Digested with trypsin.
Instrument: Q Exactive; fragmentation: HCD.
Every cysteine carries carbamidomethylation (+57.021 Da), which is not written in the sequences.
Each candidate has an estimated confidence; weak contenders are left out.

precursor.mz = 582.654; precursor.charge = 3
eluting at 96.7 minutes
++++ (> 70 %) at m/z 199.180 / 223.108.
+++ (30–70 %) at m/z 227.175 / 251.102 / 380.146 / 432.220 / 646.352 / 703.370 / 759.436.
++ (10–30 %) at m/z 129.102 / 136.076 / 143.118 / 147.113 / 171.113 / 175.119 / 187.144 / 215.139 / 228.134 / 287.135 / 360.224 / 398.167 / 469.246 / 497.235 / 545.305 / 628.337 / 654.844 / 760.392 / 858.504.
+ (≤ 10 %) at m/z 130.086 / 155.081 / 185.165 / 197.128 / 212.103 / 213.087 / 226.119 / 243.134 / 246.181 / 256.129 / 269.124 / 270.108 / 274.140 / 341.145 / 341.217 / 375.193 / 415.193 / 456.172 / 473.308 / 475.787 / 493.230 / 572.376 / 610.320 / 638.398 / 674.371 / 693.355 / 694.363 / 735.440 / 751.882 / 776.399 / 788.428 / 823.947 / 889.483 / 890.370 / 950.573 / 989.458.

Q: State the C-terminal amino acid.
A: Lysine [K].

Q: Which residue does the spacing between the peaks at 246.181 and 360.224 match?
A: Here the gap is 114.043, a match for asparagine (N) with its residue mass of 114.043.

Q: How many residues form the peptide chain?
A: It has 16 residues.

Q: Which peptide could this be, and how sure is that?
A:
#1 IINPGADDSKYVINVK | 99%

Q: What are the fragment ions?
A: 147.113 -> y1; 246.181 -> y2; 360.224 -> y3; 473.308 -> y4; 572.376 -> y5; 735.440 -> y6; 950.573 -> y8; 475.787 -> y8 2+; 654.844 -> y12 2+; 703.370 -> y13 2+; 469.246 -> y13 3+; 760.392 -> y14 2+; 227.175 -> b2; 341.217 -> b3; 129.102 -> y1-H2O; 130.086 -> y1-NH3; 694.363 -> y13-H2O 2+; 751.882 -> y14-NH3 2+; 199.180 -> a2; 226.119 -> int PGA; 269.124 -> int NPG; 341.145 -> int PGAD; 456.172 -> int PGADD; 136.076 -> Imm-Y
Another precursor seems to contribute: SYELPDGQVITIGAER (3+), giving 175.119 -> y1; 251.102 -> b2; 380.146 -> b3; 432.220 -> y4; 493.230 -> b4; 545.305 -> y5; 646.352 -> y6; 759.436 -> y7; 858.504 -> y8; 989.458 -> b9